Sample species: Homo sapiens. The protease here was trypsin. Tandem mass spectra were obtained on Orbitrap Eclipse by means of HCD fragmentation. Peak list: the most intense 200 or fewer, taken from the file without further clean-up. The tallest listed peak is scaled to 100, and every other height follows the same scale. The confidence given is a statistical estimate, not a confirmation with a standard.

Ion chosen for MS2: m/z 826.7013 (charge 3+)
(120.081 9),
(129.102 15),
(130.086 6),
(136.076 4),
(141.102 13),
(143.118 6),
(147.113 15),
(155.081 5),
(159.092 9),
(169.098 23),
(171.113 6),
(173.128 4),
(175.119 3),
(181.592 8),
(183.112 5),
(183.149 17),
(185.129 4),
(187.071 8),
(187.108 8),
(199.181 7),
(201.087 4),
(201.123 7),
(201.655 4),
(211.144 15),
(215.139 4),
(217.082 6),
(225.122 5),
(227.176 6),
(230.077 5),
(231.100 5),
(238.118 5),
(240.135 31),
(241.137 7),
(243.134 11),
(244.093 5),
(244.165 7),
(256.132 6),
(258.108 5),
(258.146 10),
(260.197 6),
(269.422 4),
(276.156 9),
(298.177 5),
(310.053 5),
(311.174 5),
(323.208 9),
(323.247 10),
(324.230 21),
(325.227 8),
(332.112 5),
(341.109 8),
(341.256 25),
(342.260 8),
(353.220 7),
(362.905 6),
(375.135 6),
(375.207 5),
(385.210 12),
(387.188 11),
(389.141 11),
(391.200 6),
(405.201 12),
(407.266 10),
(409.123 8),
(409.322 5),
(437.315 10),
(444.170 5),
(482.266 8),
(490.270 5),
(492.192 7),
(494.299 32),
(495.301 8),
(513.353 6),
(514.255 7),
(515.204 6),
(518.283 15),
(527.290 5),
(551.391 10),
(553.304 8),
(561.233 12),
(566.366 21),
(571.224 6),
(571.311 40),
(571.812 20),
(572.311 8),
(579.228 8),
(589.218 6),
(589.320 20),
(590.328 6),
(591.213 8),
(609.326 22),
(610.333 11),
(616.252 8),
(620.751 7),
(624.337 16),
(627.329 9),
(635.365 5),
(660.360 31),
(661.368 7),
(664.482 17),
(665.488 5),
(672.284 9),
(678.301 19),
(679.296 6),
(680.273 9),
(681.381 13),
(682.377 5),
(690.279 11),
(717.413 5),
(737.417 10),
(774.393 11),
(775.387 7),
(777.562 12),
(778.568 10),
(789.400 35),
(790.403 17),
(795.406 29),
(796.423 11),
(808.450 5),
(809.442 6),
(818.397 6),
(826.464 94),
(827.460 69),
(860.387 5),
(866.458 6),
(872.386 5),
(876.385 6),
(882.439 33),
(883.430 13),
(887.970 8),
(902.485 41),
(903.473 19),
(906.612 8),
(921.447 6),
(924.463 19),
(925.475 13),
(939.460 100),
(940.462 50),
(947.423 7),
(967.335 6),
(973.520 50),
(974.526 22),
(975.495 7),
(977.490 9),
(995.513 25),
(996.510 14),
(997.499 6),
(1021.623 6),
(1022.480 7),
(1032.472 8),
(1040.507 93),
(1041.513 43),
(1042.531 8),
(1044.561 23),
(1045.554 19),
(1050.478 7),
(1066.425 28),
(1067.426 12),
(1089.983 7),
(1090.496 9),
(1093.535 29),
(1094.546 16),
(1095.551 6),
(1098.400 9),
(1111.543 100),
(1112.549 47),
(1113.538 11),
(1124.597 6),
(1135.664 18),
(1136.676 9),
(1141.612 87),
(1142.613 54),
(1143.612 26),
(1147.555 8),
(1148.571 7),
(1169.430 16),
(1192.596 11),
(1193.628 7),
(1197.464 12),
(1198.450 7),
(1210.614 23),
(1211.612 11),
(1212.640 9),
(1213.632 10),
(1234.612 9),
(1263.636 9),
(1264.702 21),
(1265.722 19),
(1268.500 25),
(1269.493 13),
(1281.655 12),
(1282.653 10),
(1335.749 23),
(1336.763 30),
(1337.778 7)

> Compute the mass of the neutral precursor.
M = (m/z − 1.00728) × 3 = 2477.082 Da.

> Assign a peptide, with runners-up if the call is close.
VSC[Cysteinyl]LGVTDDGMAVATGSWDSFLK (probable, 90%)

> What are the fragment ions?
147.11 y1; 260.20 y2; 407.27 y3; 494.30 y4; 609.33 y5; 795.41 y6; 882.44 y7; 939.46 y8; 1040.51 y9; 1111.54 y10; 1210.61 y11; 1281.66 y12; 187.11 b2; 409.12 b3; 579.23 b5; 678.30 b6; 1066.43 b10; 1197.46 b11; 1268.50 b12; 129.10 y1-H2O; 130.09 y1-NH3; 921.45 y8-H2O; 1093.54 y10-H2O; 1192.60 y11-H2O; 1263.64 y12-H2O; 169.10 b2-H2O; 240.14 GVT-H2O internal; 258.15 GVT internal; 332.11 TDD internal; 375.14 DGMA internal; 492.19 C[Cysteinyl]LGV internal; 120.08 immonium F; 159.09 immonium W; 241.14 GVT-H2O internal M+1; 495.30 y4 M+1; 610.33 y5 M+1; 940.46 y8 M+1; 1041.51 y9 M+1; 1067.43 b10 M+1; 1094.55 y10-H2O M+1; 1095.55 y10-H2O M+2; 1112.55 y10 M+1; 1211.61 y11 M+1; 1269.49 b12 M+1; 1282.65 y12 M+1

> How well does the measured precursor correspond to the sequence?
Calc. m/z 826.7044, error -3.7 ppm.

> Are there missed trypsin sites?
No, none.

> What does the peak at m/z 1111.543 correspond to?
m/z 1111.543 is assigned as y10, that is, the last 10 residues (ATGSWDSFLK), charge 1+.

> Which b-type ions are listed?
b2, b3, b5, b6, b10, b11 and b12.